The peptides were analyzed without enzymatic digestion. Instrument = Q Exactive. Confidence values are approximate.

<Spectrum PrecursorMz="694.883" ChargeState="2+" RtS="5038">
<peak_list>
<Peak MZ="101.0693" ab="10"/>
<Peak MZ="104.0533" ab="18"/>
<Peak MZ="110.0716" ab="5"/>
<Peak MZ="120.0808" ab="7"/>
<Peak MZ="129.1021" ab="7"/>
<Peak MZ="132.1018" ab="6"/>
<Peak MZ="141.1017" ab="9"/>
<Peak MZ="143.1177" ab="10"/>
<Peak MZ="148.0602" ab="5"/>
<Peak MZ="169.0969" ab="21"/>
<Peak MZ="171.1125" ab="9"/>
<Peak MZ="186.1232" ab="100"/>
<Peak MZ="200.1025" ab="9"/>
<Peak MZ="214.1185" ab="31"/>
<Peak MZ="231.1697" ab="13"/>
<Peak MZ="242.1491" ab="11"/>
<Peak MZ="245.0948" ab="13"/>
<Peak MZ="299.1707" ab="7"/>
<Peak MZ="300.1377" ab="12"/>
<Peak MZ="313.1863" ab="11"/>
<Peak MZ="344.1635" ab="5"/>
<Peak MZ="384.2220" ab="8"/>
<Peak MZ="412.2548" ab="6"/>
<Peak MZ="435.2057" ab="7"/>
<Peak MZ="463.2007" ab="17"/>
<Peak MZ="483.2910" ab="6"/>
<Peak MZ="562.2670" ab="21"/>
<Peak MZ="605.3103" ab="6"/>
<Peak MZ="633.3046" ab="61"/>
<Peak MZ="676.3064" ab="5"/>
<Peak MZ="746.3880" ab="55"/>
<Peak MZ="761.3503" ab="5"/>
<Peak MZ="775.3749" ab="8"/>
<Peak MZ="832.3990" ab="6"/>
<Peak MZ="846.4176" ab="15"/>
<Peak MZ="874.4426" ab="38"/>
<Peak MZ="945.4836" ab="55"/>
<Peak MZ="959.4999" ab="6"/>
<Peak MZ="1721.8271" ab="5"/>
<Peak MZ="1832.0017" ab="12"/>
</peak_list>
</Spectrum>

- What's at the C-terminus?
  L/I, that is, leucine or isoleucine.

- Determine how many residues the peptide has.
  13 residues in total.

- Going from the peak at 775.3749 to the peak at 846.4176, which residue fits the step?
  Between the peaks lies a gap of 71.0427, matching alanine (A), for which the residue mass is 71.0371.

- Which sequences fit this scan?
  #1 NVPAMYVAIQAVL | confident, 99%

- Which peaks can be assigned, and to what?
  [(101.0693, "Imm-Q"), (104.0533, "Imm-M"), (132.1018, "y1"), (186.1232, "a2"), (214.1185, "b2"), (231.1697, "y2"), (299.1707, "internal-QAV"), (300.1377, "internal-PAM"), (313.1863, "internal-AIQ"), (384.2220, "internal-AIQA"), (412.2548, "y4-H2O"), (463.2007, "internal-PAMY"), (562.2670, "internal-PAMYV"), (633.3046, "internal-PAMYVA"), (676.3064, "b6"), (775.3749, "b7"), (846.4176, "b8"), (959.4999, "b9")]

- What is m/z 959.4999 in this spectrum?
  m/z 959.4999 = b9; the first 9 residues (NVPAMYVAI), charge 1+.